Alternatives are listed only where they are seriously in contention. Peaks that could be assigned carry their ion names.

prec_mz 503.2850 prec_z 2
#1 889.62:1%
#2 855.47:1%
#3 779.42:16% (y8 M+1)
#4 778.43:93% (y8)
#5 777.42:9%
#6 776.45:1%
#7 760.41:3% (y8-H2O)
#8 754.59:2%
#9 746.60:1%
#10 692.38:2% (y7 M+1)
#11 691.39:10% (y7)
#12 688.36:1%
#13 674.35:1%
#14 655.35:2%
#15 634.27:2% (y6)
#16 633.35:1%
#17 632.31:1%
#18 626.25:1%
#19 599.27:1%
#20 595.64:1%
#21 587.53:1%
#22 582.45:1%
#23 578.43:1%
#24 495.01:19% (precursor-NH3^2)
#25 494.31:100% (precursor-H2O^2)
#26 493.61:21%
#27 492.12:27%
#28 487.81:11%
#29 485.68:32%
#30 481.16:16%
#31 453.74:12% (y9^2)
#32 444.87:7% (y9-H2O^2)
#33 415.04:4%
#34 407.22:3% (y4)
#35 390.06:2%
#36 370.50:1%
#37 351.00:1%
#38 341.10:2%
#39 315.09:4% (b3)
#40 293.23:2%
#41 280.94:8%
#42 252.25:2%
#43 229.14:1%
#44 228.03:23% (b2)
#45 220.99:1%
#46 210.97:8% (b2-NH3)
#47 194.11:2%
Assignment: VQSGNINAAK[Label:2H(4)]
Probability correct: 0.99
Modifications: a SILAC label on K10 | Formula: C41H68[2H]4N14O15 | Calculated monoisotopic mass: 1004.5553 Da | Share of listed intensity explained: 65% | Backbone bonds with an ion: 5 of 9 | Protein match: T-complex protein 1 subunit gamma (CCT3, P49368) | Location: 22-31 | Protein's organism: Homo sapiens | Order not fixed by the main ion series: N5-I6, N7-K10

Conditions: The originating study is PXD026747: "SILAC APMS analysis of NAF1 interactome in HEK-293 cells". The sample under study is from Homo sapiens. Protein cleavage by trypsin. The instrument in this experiment was LTQ Orbitrap Elite. The fragment scans are low resolution (about ±0.5 m/z).